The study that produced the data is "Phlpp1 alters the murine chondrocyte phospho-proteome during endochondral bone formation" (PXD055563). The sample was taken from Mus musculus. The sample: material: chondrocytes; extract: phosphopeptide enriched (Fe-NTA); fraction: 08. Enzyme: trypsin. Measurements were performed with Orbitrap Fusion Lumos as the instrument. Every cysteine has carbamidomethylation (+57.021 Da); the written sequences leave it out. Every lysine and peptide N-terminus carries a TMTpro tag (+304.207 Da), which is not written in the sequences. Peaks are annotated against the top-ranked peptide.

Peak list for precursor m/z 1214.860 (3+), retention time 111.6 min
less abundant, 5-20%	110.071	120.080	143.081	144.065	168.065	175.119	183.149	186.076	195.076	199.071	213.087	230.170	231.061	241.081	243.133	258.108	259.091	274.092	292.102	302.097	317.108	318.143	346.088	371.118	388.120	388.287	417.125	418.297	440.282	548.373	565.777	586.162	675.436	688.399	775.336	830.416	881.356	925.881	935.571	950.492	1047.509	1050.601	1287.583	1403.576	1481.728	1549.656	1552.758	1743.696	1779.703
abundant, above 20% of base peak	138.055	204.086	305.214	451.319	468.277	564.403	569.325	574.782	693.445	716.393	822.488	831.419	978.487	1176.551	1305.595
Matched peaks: y1 = 451.319, y2 = 564.403, y3 = 693.445, y4 = 822.488, y5 = 935.571, y6 = 1050.601, y10 = 1481.728, y11 = 1552.758, b1 = 468.277, b2 = 569.325, b3 = 716.393, b4 = 831.419, b5 = 978.487, b8 = 1403.576, y3-H2O = 675.436, b6-H3PO4 = 1047.509, b7-H3PO4 = 1176.551, b8-H3PO4 = 1305.595, b10-H3PO4 = 1549.656, b12-H3PO4 = 1779.703, a1 = 440.282, a3 = 688.399, a5 = 950.492, internal-AA = 143.081, internal-DD = 231.061, internal-EE-H2O = 241.081, internal-LE = 243.133, internal-DAA = 258.108, internal-EE = 259.091, internal-DDA = 302.097, internal-DSN = 317.108, internal-DDD = 346.088, internal-DDDA = 417.125, imm(F) = 120.080, intact tag = 305.214
Call: YTFDFS[Phospho]EEEDDDAAAADDSNDLEELK
Probability correct: 99%
Mods: phosphorylation on S6; Bond coverage: 14 of 25; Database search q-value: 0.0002; Protein match: DNA topoisomerase 2-beta (Top2b, Q64511); Protein positions: 1358-1383; Residues whose order the peaks leave open: S6-E8, E9-A15, D17-N20